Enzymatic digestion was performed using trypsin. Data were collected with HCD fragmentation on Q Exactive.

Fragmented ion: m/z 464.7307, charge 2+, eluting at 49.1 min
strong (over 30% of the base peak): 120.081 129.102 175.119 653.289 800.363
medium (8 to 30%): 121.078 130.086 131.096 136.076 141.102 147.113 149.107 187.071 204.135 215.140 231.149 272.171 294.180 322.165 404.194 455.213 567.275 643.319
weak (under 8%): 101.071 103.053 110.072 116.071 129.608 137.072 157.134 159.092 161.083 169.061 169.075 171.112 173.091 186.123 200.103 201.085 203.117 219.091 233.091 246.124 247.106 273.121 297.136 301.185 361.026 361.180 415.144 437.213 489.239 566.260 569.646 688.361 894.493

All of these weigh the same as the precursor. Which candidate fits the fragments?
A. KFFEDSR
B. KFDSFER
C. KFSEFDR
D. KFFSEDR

C
Ion matches (b and y): 3 for A, 3 for B, 5 for C and 3 for D.

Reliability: 99%
Fragment assignments:
y1: 175.119
y3: 437.213
y4: 566.260
y5: 653.289
y6: 800.363
y2-NH3: 273.121
immonium F: 120.081